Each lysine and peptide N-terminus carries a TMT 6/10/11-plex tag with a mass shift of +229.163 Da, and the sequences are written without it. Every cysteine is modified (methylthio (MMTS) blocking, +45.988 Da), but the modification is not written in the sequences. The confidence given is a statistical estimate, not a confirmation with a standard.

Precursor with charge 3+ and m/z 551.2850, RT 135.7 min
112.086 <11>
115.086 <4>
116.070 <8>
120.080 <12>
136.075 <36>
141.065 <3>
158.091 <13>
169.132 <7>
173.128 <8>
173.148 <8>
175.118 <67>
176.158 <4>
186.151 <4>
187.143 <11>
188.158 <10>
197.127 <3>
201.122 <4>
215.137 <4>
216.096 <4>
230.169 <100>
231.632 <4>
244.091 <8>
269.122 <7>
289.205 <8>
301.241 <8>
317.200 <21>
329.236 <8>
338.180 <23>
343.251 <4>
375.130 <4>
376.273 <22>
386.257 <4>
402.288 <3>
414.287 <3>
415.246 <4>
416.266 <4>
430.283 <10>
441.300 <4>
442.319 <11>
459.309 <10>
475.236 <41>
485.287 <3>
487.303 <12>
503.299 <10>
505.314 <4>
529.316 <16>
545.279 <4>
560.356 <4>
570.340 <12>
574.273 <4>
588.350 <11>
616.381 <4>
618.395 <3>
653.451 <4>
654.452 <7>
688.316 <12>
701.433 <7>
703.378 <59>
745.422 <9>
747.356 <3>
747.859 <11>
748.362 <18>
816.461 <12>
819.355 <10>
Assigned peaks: Imm-R-NH3 112.086 | y1-NH3 158.091 | y1 175.118 | internal-NE-CO 216.096 | intact tag 230.169 | y3++ 231.632 | internal-NE 244.091 | a1 289.205 | b1 317.200 | internal-MNE 375.130 | a2 402.288 | b2 430.283 | a3 459.309 | y7++ 475.236 | b3 487.303 | precursor-H2O+++ 545.279 | a4 560.356 | b4-H2O 570.340 | y4-NH3 574.273 | b4 588.350 | y5-NH3 688.316 | b5 703.378 | b6 816.461 | y6-NH3 819.355
ID: SLGTDLMNEMRR (confidence 0.99)
Formula: C64[13C]4H119N20[15N]O22S2; Calculated monoisotopic mass: 1650.8385 Da; Matched intensity: 57%; Bond coverage: 8 of 11; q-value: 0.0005; Order not fixed by the main ion series: M7-E9, M10-R11

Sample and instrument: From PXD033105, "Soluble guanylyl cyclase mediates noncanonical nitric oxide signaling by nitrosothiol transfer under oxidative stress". The study's record names Mus musculus and Rattus norvegicus. Protease: trypsin. Spectra from Q Exactive HF.